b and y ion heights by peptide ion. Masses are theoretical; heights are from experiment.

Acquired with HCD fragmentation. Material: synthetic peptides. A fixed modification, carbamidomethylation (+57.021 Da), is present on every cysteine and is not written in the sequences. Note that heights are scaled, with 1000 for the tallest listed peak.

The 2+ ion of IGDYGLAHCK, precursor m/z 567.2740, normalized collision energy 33
1020.457 = 1000 y9
685.345 = 956 y6
286.140 = 520 b3
848.408 = 519 y7
515.240 = 501 y4
307.143 = 442 y2
444.202 = 442 y3
510.732 = 399 y9++
424.708 = 359 y7++
963.435 = 328 y8
171.113 = 237 b2
628.324 = 189 y5
482.221 = 180 y8++
506.225 = 104 b5
147.113 = 86 y1

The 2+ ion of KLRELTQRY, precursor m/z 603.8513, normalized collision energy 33
513.314 = 1000 b8++
809.415 = 624 y6
539.804 = 420 y8++
182.081 = 300 y1
680.373 = 289 y5
869.520 = 263 b7
483.262 = 188 y7++
527.330 = 149 b4
398.287 = 138 b3

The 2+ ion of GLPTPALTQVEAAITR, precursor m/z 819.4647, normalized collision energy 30
635.362 = 1000 y12++
1269.716 = 606 y12
734.412 = 501 y14++
988.542 = 300 y9
887.495 = 222 y8
171.113 = 210 b2
1101.626 = 167 y10
660.367 = 149 y6
268.166 = 116 b3
759.436 = 114 y7
1370.764 = 105 y13
1172.663 = 80 y11
369.213 = 77 b4
175.119 = 75 y1
685.886 = 66 y13++
531.325 = 61 y5
1467.817 = 59 y14
389.251 = 48 y3

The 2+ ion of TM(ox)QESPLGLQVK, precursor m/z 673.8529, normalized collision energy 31
754.482 = 1000 y7
841.514 = 914 y8
249.090 = 904 b2
1098.615 = 589 y10
544.345 = 449 y5
970.557 = 435 y9
147.113 = 325 y1
377.149 = 292 b3
374.240 = 263 y3
246.181 = 253 y2
506.192 = 177 b4
487.324 = 127 y4
377.745 = 98 y7++
623.329 = 94 y11++
657.429 = 77 y6
1101.525 = 75 b10
593.224 = 66 b5
860.382 = 60 b8
421.261 = 39 y8++
1200.593 = 27 b11
803.360 = 22 b7

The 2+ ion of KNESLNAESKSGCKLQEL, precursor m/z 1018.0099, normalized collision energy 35
887.941 = 1000 b16++
372.188 = 946 b3
572.304 = 905 b5
823.912 = 888 b15++
767.370 = 860 b14++
952.463 = 745 b17++
243.145 = 680 b2
1149.593 = 678 y10
886.427 = 652 b8
934.466 = 610 y8
630.382 = 576 y5
686.347 = 564 b6
459.220 = 553 b4
757.384 = 545 b7
132.102 = 489 y1
1062.561 = 394 y9
1101.553 = 393 b10
847.434 = 372 y7
1278.636 = 338 y11
389.203 = 318 y3
832.420 = 301 y15++
973.458 = 300 b9
1349.673 = 253 y12
1188.585 = 218 b11
953.962 = 207 y17++
1463.716 = 187 y13
790.413 = 183 y6
1405.638 = 173 b13
1245.607 = 130 b12
703.322 = 108 b13++
623.307 = 96 b12++
502.287 = 90 y4
261.145 = 73 y2

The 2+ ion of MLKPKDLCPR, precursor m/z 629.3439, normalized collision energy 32
885.461 = 1000 y7
507.282 = 259 y8++
443.234 = 146 y7++
545.286 = 144 y4
175.119 = 118 y1
660.313 = 84 y5
1013.556 = 67 y8
788.408 = 60 y6
563.824 = 48 y9++
245.132 = 45 b2
272.172 = 26 y2
373.227 = 24 b3
432.202 = 18 y3